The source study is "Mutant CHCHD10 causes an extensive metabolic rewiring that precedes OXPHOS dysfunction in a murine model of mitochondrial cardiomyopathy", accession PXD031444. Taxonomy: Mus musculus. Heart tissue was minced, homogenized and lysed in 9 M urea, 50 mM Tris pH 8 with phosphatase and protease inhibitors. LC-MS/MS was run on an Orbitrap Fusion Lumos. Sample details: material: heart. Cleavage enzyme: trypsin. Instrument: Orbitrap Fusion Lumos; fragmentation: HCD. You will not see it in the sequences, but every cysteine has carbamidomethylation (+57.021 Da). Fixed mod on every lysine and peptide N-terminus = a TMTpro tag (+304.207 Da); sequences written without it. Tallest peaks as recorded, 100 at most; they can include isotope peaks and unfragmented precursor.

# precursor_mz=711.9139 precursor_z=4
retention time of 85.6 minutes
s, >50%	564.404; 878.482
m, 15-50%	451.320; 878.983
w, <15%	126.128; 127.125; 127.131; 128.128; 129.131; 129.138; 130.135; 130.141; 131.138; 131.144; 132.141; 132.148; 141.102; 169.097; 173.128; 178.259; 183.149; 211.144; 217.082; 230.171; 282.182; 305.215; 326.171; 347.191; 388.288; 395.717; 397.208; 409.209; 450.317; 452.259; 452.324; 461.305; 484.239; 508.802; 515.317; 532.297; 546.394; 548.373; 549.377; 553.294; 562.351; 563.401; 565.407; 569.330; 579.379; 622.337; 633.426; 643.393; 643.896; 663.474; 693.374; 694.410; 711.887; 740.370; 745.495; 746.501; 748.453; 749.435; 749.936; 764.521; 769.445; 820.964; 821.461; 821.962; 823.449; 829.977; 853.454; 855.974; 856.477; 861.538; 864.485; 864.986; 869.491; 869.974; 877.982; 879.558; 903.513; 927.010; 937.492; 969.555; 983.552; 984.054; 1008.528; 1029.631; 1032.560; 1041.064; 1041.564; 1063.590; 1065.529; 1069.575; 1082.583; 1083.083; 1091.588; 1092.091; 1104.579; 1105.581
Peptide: STEAPLIIRPDSGNPLDTVLK
Est. probability: 0.99
Modifications: only the fixed ones
Theoretical neutral mass: 2843.6254 Da
Precursor mass error: +0.4 ppm
Share of listed intensity explained: 77%
Cleavages seen: 13 of 20
Protein's organism: Mus musculus
Neutral mass: 2843.626 Da
Residues whose order the peaks leave open: S1-E3, P5-L6, I7-R9, P10-D11, S12-G13
Interpreted peaks: reporter ion 126.128 | reporter ion 127.125 | reporter ion 127.131 | reporter ion 128.128 | reporter ion 129.131 | reporter ion 129.138 | reporter ion 130.135 | reporter ion 130.141 | reporter ion 131.138 | reporter ion 131.144 | reporter ion 132.141 | reporter ion 132.148 | int AP-CO 141.102 | int AP 169.097 | int PL-CO 183.149 | int PL 211.144 | int DT 217.082 | int APL 282.182 | whole tag 305.215 | int PLD 326.171 | y1 451.320 | y1 M+1 452.324 | y2-H2O 546.394 | y2 564.404 | y2 M+1 565.407 | b3 622.337 | b9(2+) 643.393 | b9(2+) M+1 643.896 | y3 663.474 | b4 693.374 | b11(2+) 749.435 | b11(2+) M+1 749.936 | y4 764.521 | b13(2+) 821.461 | b13(2+) M+1 821.962 | y5-H2O 861.538 | b14-NH3(2+) 869.974 | b14(2+) 878.482 | b14(2+) M+1 878.983 | b6 903.513 | b15(2+) 927.010 | b16(2+) 983.552 | b16(2+) M+1 984.054 | b17-NH3(2+) 1032.560 | b17(2+) 1041.064 | b17(2+) M+1 1041.564 | b18-H2O(2+) 1082.583 | b18-H2O(2+) M+1 1083.083 | b18(2+) 1091.588 | b18(2+) M+1 1092.091